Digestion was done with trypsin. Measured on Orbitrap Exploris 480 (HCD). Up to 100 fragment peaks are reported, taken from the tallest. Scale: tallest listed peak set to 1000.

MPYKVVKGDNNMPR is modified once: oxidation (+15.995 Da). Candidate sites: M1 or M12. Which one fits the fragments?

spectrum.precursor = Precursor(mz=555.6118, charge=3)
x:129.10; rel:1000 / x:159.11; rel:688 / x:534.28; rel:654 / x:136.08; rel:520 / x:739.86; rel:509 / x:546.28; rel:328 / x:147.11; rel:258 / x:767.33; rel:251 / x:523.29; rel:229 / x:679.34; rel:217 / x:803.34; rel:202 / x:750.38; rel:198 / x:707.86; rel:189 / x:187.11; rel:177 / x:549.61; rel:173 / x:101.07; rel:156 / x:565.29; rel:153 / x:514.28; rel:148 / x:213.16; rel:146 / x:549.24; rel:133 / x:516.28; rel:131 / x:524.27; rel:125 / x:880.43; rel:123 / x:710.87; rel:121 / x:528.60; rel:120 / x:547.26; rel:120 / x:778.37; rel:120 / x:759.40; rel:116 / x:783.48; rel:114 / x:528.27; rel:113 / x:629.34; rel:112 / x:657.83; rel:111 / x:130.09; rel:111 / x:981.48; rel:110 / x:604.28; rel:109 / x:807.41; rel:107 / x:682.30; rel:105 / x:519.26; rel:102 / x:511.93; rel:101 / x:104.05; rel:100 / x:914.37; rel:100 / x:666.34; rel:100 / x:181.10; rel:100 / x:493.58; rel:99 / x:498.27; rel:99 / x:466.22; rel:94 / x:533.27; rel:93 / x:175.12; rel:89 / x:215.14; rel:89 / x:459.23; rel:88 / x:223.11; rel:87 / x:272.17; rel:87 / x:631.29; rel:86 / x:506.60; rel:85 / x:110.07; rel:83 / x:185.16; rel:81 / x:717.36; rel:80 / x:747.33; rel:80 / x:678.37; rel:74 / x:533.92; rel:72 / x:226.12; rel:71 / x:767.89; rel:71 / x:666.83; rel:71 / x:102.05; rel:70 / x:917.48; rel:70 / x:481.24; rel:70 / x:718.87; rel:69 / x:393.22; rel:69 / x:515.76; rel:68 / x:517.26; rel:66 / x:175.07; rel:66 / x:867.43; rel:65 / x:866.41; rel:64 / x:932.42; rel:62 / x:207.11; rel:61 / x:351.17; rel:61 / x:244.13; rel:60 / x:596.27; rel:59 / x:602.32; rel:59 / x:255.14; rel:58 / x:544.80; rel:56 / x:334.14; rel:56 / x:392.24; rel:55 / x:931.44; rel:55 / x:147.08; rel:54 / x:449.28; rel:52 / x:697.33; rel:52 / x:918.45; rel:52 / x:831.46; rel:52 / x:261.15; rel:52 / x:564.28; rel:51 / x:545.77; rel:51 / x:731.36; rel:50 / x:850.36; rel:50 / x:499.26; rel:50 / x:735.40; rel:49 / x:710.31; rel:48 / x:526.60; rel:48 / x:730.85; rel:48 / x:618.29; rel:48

The modification is located at M1, i.e. M[Oxidation]PYKVVKGDNNMPR. The assignment to M1 agrees with y10²⁺ at 565.29, y12²⁺ at 710.87 and y7 at 803.34, while the assignment to M12 does not.

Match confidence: confident, 99%
Annotation: 175.12 = y1, 272.17 = y2, 517.26 = y4, 631.29 = y5, 803.34 = y7, 931.44 = y8, 466.22 = y8²⁺, 515.76 = y9²⁺, 565.29 = y10²⁺, 629.34 = y11²⁺, 710.87 = y12²⁺, 759.40 = y13²⁺, 506.60 = y13³⁺, 697.33 = b12²⁺, 255.14 = y2-NH3, 181.10 = b2-CH4SO, 618.29 = b5-NH3, 717.36 = b6-NH3, 534.28 = precursor-CH4SO³⁺, 549.61 = precursor-H2O³⁺, 104.05 = M immonium, 136.08 = Y immonium